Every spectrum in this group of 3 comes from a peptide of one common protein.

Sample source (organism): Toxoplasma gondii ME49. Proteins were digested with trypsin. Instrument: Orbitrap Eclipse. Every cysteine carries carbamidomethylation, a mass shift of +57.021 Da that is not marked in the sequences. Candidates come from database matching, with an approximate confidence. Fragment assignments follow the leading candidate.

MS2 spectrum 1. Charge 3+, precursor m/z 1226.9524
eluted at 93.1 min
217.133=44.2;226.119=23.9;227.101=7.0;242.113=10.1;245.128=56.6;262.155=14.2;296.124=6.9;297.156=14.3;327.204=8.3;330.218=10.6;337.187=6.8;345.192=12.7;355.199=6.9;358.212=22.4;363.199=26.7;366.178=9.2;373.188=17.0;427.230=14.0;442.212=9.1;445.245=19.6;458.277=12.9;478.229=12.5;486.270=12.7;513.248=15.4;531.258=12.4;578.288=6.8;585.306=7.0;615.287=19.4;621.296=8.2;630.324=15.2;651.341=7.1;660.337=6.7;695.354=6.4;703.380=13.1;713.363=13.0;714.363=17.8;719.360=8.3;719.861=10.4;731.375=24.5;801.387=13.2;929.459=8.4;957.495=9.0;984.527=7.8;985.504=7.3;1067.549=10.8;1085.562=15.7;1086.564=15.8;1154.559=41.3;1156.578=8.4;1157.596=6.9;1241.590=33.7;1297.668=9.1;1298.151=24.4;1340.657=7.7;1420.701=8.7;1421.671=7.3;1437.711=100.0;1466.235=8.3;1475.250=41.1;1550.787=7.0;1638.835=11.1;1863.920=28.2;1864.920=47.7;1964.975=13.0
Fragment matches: 262.155 (y2); 363.199 (y3); 478.229 (y4); 615.287 (y5); 714.363 (y6); 801.387 (y7); 1154.559 (y10); 1241.590 (y11); 621.296 (y11++); 1340.657 (y12); 1437.711 (y13); 719.360 (y13++); 1550.787 (y14); 1863.920 (y17); 1964.975 (y18); 226.119 (b3); 373.188 (b4); 486.270 (b5); 660.337 (b7); 731.375 (b8); 1085.562 (b12); 245.128 (y2-NH3); 345.192 (y3-H2O); 1420.701 (y13-NH3); 1466.235 (y29-NH3++); 713.363 (b8-H2O); 1067.549 (b12-H2O); 458.277 (a5); 703.380 (a8); 227.101 (int. PE); 242.113 (int. PGS); 297.156 (int. PAGA); 355.199 (int. PGSL); 358.212 (int. PFI); 445.245 (int. PFIS); 531.258 (int. PAGASF); 719.861 (y13++ iso1); 1086.564 (b12 iso1); 1864.920 (y17 iso1)
Proposed peptides:
1. GAPFISSAPGSLPAGASFVTPESLPVSPQQSVHDTSR (prob. 0.99)

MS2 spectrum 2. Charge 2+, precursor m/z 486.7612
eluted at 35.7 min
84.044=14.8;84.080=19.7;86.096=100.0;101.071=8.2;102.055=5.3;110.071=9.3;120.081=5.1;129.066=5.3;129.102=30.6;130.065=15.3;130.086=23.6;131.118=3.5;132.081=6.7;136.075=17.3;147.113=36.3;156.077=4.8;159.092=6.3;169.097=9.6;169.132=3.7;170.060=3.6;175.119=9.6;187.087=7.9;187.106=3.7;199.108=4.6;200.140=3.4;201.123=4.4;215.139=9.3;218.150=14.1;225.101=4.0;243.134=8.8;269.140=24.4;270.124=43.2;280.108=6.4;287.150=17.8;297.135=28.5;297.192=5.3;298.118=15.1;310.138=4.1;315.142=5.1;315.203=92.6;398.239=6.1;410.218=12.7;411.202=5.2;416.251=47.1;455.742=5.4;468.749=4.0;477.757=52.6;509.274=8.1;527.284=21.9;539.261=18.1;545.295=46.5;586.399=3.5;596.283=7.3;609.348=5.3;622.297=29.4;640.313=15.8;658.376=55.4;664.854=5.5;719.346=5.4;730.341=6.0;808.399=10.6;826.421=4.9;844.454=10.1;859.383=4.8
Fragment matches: 147.113 (y1); 218.150 (y2); 315.203 (y3); 416.251 (y4); 545.295 (y5); 658.376 (y6); 844.454 (y7); 315.142 (b2); 826.421 (b7); 129.102 (y1-H2O); 130.086 (y1-NH3); 200.140 (y2-H2O); 201.123 (y2-NH3); 297.192 (y3-H2O); 398.239 (y4-H2O); 527.284 (y5-H2O); 297.135 (b2-H2O); 298.118 (b2-NH3); 410.218 (b3-H2O); 411.202 (b3-NH3); 539.261 (b4-H2O); 640.313 (b5-H2O); 808.399 (b7-H2O); 101.071 (a1); 287.150 (a2); 477.757 (precursor-H2O++); 169.097 (int. PA); 199.108 (int. TP); 215.139 (int. IE-CO); 243.134 (int. IE); 84.044 (imm E-H2O); 84.080 (imm K-NH3); 86.096 (imm L/I); 102.055 (imm E); 159.092 (imm W)
Proposed peptides:
1. QWIETPAK (prob. 0.99)

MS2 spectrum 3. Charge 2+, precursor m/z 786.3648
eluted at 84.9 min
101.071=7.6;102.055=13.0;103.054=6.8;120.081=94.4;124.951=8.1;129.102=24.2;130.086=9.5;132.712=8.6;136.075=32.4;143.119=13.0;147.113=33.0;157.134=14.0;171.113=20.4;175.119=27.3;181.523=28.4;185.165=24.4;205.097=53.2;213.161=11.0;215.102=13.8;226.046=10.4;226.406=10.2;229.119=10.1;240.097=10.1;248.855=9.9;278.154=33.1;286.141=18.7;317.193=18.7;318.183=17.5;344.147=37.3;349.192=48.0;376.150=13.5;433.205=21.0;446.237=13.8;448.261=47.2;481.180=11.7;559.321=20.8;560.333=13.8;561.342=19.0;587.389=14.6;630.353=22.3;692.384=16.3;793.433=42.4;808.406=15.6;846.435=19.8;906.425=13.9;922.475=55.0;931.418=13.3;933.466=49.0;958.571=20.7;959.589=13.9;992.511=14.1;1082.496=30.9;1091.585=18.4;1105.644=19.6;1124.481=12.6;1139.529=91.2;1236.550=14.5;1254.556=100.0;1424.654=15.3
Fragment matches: 147.113 (y1); 278.154 (y2); 349.192 (y3); 448.261 (y4); 561.342 (y5); 692.384 (y6); 793.433 (y7); 922.475 (y8); 1082.496 (y9); 1139.529 (y10); 1254.556 (y11); 1424.654 (y13); 205.097 (b2); 318.183 (b3); 433.205 (b4); 1124.481 (b10); 129.102 (y1-H2O); 130.086 (y1-NH3); 1236.550 (y11-H2O); 143.119 (int. GL-CO); 171.113 (int. GL); 185.165 (int. IV-CO); 213.161 (int. IV); 229.119 (int. LD); 286.141 (int. GLD); 102.055 (imm E); 120.081 (imm F)
Proposed peptides:
1. FGLDGCETMIVAMK (prob. 0.99)

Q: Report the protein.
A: 2-oxoglutarate dehydrogenase, mitochondrial (TGME49_244200, S8F732).

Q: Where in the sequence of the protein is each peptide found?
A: GAPFISSAPGSLPAGASFVTPESLPVSPQQSVHDTSR (158-194), QWIETPAK (305-312), FGLDGCETMIVAMK (347-360).

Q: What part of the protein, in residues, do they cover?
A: Sequence coverage is 5% (59 of 1116 residues).